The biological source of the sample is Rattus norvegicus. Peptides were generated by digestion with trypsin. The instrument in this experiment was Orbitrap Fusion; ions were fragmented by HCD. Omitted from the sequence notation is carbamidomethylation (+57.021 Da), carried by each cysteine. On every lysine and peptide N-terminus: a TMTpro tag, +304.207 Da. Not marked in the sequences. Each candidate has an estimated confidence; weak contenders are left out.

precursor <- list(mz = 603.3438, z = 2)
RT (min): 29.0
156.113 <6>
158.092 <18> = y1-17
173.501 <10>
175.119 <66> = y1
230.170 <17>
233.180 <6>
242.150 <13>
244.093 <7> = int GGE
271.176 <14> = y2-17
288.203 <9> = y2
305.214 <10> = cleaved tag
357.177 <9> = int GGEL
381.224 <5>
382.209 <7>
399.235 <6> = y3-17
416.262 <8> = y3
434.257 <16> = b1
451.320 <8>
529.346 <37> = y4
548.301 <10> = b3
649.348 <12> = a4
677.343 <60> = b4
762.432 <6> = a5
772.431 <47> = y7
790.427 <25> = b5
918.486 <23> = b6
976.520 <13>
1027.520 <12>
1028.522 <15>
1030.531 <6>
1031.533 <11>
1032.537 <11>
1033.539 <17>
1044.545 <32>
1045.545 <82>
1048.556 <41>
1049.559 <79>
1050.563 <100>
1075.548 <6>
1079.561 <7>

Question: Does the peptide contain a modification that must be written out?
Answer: None to report.

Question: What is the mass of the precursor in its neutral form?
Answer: Multiplying (m/z − 1.00728) by 2 gives a neutral mass of 1204.673 Da.

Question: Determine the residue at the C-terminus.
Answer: R, that is, arginine.

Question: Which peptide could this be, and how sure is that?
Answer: EGGELQLR
Chance of being right: 99%